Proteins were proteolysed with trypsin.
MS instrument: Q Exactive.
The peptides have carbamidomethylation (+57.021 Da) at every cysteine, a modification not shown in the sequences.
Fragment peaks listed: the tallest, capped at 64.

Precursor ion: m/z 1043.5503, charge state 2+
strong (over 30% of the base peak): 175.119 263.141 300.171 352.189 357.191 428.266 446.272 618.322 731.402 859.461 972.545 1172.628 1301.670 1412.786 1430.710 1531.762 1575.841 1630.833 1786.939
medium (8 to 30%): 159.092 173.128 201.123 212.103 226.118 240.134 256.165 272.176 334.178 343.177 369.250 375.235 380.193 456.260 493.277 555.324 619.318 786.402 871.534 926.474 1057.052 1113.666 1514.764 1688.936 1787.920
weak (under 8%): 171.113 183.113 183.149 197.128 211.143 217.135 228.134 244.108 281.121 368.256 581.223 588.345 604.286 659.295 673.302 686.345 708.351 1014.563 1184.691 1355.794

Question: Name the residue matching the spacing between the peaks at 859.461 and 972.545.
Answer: The spacing of 113.084 matches leucine or isoleucine (L/I), whose residue mass is 113.084.

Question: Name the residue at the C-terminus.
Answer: That is arginine (R).

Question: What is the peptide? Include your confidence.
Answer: LWGVVTEEEALQIGDASLR (confidence 90%)

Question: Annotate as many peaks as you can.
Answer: W immonium at 159.09, internal IG at 171.11, internal VT-CO at 173.13, y1+ at 175.12, internal VT-H2O at 183.11, internal VT at 201.12, internal WG at 244.11, internal GVV at 256.17, a2+ at 272.18, b2+ at 300.17, internal WGV at 343.18, b3+ at 357.19, y3+ at 375.24, y4-H2O+ at 428.27, y4+ at 446.27, b4+ at 456.26, b5+ at 555.32, y6+ at 618.32, y7+ at 731.40, y8+ at 859.46, y9+ at 972.55, y11+ at 1172.63, y12+ at 1301.67, y13+ at 1430.71, y14+ at 1531.76, y15+ at 1630.83, y17+ at 1786.94

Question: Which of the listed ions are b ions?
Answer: b2, b3, b4 and b5.